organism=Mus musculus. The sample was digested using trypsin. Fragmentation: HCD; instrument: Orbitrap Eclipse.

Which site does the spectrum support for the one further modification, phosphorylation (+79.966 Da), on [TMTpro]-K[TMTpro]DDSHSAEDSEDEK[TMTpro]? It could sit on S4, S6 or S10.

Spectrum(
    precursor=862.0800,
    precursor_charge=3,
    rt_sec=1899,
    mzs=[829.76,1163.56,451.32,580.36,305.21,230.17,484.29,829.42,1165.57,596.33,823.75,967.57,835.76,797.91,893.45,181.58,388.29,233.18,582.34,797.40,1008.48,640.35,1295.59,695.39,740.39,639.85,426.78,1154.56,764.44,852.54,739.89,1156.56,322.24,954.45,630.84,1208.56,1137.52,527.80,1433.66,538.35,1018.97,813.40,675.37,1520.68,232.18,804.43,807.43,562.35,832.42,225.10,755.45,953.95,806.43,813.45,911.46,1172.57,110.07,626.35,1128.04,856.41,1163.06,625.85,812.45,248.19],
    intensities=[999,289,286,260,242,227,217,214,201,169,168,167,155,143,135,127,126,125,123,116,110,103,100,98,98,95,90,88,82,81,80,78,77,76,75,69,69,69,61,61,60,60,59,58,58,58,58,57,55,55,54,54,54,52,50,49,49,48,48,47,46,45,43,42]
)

The modification resides on S10; written in full, [TMTpro]-K[TMTpro]DDSHSAEDS[Phospho]EDEK[TMTpro]. The ion evidence from b6++ at 639.85, b8++ at 739.89 and b9++ at 797.40 matches a modified S10 and not a modification on S6. The observation of b5++ at 596.33, b6++ at 639.85 and b9++ at 797.40 is consistent with S10 and inconsistent with S4.

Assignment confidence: very strong
Matched peaks:
imm. H	110.07
intact tag	305.21
b2++	426.78
y1	451.32
b3++	484.29
b4++	527.80
y2-H2O	562.35
y2	580.36
b5++	596.33
b6-H2O++	630.84
b6++	639.85
b6++ M+1	640.35
b7++	675.37
y3	695.39
b8++	739.89
b8++ M+1	740.39
b9++	797.40
b9++ M+1	797.91
y4-H2O	806.43
prec-H3PO4+++	829.42
b2	852.54
prec-NH3+++	856.41
y5-H3PO4	893.45
b12-H3PO4++	953.95
b12-H3PO4++ M+1	954.45
b3	967.57
y6-H3PO4	1008.48
y7-H3PO4	1137.52
y8-H3PO4	1208.56
y9-H3PO4	1295.59